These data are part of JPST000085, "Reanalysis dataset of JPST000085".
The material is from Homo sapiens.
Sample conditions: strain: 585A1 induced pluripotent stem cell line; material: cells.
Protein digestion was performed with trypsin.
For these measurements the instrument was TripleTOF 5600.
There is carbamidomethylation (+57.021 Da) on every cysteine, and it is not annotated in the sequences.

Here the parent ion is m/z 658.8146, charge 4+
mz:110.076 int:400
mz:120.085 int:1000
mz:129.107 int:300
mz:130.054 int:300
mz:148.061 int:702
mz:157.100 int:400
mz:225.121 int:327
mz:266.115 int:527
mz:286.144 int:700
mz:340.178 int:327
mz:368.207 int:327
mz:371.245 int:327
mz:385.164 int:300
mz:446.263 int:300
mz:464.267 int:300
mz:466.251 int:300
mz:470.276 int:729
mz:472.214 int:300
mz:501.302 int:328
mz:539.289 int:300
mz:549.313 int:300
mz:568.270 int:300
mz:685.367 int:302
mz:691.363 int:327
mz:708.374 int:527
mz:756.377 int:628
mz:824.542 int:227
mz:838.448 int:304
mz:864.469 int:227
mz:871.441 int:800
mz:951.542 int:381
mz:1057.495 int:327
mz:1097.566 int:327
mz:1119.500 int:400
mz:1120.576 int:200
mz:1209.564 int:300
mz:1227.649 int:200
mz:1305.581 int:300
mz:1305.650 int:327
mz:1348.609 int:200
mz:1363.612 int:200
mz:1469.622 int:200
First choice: GVEIEGPLSTETNWDIAHMISGFE 60%
Measured neutral mass: 2631.229 Da
Peak assignments: y1+ (148.061), b2+ (157.100), b3+ (286.144), b9-H2O+ (864.469), y10+ (1119.500), y11+ (1305.581)